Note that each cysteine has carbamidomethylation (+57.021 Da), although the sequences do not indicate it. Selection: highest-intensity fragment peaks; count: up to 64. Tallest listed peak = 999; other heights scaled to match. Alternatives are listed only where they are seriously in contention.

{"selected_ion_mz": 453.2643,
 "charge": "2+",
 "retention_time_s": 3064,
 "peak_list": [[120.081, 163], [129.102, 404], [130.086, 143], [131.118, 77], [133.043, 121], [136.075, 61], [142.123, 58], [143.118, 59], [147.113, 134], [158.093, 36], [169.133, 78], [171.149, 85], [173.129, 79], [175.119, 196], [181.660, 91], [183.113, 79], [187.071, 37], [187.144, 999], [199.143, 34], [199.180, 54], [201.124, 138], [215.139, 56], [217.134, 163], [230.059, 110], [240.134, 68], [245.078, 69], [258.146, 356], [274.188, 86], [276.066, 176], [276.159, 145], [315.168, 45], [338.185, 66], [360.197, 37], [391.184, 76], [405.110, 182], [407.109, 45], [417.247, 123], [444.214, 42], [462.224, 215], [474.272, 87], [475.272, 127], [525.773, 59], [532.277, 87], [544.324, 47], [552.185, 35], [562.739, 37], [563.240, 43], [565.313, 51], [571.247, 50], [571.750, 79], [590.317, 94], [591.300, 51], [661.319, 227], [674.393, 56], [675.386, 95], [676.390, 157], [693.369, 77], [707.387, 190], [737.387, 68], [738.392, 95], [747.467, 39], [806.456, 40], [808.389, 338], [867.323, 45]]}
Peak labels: 175.119 [y1 +R], 360.197 [y4 +GGA], 544.324 [y6 +AL], 707.387 [y7 +Y], 806.456 [y8 +V], 199.143 [b2 +VV], 158.093 [y1-NH3], 171.149 [a2], 136.075 [imm. Y]
Likeliest peptide: VVYALGGAR
Match confidence: 90%
Formula: C41H68N12O11 | Calculated monoisotopic mass: 904.5131 Da | Error: +1.1 ppm | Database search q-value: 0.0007 | Taxon: Mycobacterium tuberculosis | Stretches of unproven order: A4-L5, G6-A8

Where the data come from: Sample source (organism): Mycobacterium tuberculosis H37Rv. Digested with trypsin. The instrument in this experiment was Orbitrap Eclipse.